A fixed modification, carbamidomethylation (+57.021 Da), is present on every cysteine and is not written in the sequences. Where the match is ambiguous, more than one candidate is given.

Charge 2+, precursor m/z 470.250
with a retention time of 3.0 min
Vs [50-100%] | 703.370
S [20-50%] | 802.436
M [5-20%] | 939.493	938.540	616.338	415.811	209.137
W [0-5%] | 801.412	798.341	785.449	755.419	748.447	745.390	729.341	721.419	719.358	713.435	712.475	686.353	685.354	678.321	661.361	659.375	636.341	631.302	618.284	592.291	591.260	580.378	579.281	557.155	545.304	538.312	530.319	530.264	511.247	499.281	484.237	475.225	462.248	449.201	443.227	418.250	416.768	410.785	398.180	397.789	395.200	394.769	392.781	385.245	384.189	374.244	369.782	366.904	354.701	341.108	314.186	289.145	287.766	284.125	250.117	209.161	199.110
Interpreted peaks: y6+ at 703.370, y7+ at 802.436, y5+ at 616.338, prec+ at 939.493, a2+ at 209.137, y4+ at 545.304, y6-H2O+ at 685.354, b4+ at 395.200, b6+ at 636.341
Rank 1: HVSAQLER
Assignment confidence: 99%
Bonds covered: 5 of 7; Organism: Bos taurus; Neutral mass: 938.485 Da; Order taken from the database: Q5-L6, E7-R8

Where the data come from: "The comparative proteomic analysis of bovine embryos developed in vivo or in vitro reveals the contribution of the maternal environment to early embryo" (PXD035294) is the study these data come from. The material is from Bos taurus. Sample details: material: pool of 4 embryos; time: 4-6 cell stage. For digestion, trypsin was used. The instrument used was timsTOF.